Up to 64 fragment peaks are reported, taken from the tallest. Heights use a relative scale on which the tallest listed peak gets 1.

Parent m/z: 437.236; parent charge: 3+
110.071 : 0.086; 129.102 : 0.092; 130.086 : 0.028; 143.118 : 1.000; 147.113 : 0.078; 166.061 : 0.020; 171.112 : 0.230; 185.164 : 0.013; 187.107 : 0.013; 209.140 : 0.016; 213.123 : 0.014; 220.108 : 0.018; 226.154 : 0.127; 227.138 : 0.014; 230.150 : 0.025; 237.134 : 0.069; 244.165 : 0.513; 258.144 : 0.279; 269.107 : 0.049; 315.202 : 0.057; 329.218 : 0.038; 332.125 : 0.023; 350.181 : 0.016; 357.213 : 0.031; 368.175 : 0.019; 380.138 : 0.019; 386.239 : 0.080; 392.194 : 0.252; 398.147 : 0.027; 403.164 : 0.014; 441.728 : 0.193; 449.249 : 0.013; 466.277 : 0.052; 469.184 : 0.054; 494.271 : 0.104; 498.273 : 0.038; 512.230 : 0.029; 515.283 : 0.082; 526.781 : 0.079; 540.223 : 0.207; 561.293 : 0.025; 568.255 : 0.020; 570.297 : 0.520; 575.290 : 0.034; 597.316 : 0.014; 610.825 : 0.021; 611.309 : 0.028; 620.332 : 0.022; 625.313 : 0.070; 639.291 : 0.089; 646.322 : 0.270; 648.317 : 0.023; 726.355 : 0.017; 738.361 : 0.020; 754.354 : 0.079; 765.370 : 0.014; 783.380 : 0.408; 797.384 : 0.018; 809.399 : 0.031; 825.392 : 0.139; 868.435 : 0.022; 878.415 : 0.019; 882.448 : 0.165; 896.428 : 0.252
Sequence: AVSGIVHMQ(deam)AAPK
Posterior probability: 99%
Modified residues: deamidation on Q9
Bonds covered: 11 of 12
Order taken from the database: A1-V2
Ion assignments:
- y1, 147.113
- y2, 244.165
- y3, 315.202
- y4, 386.239
- y5, 515.283
- y6, 646.322
- y7, 783.380
- y7++, 392.194
- y8, 882.448
- y8++, 441.728
- y9++, 498.273
- y10++, 526.781
- y11++, 570.297
- b2, 171.112
- b3, 258.144
- y1-H2O, 129.102
- y1-NH3, 130.086
- y2-H2O, 226.154
- y2-NH3, 227.138
- y11-H2O++, 561.293
- y12-H2O++, 610.825
- a2, 143.118
- a3, 230.150
- internal VS, 187.107
- internal VH-CO, 209.140
- internal VH, 237.134
- internal HM, 269.107
- internal MQ(deam)A, 332.125
- internal VSGI, 357.213
- internal VHM, 368.175
- internal HMQ(deam), 398.147
- internal MQ(deam)AA, 403.164
- internal HMQ(deam)A, 469.184
- imm H, 110.071

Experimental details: The sample material stems from Homo sapiens. Digestion was done with trypsin. How were the ions fragmented? By HCD.